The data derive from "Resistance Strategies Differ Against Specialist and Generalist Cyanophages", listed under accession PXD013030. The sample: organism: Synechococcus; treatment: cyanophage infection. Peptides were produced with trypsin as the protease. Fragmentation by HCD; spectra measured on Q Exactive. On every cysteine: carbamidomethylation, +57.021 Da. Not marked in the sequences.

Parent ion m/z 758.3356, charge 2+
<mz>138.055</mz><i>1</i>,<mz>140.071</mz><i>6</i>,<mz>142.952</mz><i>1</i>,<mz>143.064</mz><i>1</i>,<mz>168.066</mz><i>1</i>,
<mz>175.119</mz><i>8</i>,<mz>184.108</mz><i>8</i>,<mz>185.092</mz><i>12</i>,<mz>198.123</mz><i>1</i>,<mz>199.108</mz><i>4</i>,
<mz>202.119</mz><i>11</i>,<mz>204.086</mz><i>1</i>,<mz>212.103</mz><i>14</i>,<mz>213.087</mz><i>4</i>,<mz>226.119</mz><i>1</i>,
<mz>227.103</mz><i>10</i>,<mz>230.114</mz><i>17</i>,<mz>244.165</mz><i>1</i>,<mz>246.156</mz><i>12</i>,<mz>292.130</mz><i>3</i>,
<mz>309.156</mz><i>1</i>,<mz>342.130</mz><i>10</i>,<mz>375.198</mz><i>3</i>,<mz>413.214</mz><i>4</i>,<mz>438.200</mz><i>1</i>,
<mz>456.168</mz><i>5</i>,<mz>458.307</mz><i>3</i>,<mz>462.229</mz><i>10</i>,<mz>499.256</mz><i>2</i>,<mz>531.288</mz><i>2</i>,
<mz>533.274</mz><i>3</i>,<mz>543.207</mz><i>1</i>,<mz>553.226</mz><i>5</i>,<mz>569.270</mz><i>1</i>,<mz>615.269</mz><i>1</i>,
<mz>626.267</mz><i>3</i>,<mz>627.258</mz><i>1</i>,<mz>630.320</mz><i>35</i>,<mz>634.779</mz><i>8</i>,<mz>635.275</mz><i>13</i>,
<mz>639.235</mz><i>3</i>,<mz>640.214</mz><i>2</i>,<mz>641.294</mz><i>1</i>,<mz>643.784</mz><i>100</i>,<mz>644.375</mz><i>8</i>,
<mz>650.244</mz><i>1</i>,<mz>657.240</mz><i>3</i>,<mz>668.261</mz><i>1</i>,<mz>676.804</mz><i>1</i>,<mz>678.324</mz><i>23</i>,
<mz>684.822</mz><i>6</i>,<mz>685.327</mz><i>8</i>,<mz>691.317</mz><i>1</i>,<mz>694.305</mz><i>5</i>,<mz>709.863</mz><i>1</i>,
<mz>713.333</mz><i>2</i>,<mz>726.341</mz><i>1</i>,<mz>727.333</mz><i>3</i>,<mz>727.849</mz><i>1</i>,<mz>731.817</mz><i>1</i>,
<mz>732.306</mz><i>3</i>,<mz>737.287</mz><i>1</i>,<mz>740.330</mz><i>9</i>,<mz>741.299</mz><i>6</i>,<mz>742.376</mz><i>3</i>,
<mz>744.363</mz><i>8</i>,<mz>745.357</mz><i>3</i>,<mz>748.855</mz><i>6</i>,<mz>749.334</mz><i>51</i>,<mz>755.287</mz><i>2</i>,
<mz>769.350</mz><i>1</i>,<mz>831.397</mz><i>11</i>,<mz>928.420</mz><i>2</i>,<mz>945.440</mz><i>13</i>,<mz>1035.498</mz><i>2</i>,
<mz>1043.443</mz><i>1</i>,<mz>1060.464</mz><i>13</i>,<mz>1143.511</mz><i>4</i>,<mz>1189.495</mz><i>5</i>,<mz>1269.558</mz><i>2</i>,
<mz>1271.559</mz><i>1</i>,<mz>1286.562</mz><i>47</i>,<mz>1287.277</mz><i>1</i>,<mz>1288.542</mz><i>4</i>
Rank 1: QTPEDNSNPASEAR
Confidence: 0.99
Molecular formula: C59H94N20O27
Mass error: -2.0 ppm
Share of listed intensity explained: 70%
Backbone bonds with an ion: 11 of 13
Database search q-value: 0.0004
Order not fixed by the main ion series: P3-E4, P9-A10
What each peak is:
y1 175.119
internal TP 199.108
a2 202.119
b2-18 212.103
b2-17 213.087
internal PE 227.103
b2 230.114
y2 246.156
b3-18 309.156
internal PED 342.130
y3 375.198
b4-18 438.200
y4 462.229
internal PEDNS 543.207
b5-18 553.226
y6 630.320
y12-18^2+ 634.779
y12-17^2+ 635.275
y12^2+ 643.784
y13^2+ 694.305
y7-17 727.333
y7 744.363
p-18^2+ 749.334
b7-17 755.287
y8 831.397
y9-17 928.420
y9 945.440
y10-17 1043.443
y10 1060.464
y12 1286.562